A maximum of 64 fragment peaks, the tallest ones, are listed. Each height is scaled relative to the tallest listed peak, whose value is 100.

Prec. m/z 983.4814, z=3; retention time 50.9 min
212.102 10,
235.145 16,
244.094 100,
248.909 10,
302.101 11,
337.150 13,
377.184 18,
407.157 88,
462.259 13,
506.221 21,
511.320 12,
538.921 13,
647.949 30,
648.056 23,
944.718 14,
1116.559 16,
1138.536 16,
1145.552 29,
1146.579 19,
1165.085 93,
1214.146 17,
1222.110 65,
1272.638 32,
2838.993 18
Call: DQYVNPNSQTTLGQEKPSEQEISEVK
How sure: 0.90
Modified residues: none; Molecular formula: C124H198N34O49; Precursor mass error: +6.0 ppm; Matched intensity: 61%; Backbone bonds with an ion: 6 of 25; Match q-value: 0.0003; Protein: Brefeldin A-inhibited guanine nucleotide-exchange protein 1 (Arfgef1, G3X9K3); Taxon: Mus musculus
Annotated peaks:
212.102 → internal NP
244.094 → b2
377.184 → internal YVN
407.157 → b3
462.259 → y4
506.221 → b4
1116.559 → y20^2
1165.085 → y21^2
1222.110 → y22^2

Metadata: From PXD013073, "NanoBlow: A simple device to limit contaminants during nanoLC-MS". The specimen is from Mus musculus. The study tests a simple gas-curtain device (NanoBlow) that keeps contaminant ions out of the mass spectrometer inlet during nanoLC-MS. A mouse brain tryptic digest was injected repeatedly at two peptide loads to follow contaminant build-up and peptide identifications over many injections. Recorded for this sample: material: brain tryptic digest; dose: 100 ng peptide injected. Protease used: trypsin. Fragmentation by HCD; spectra measured on Q Exactive.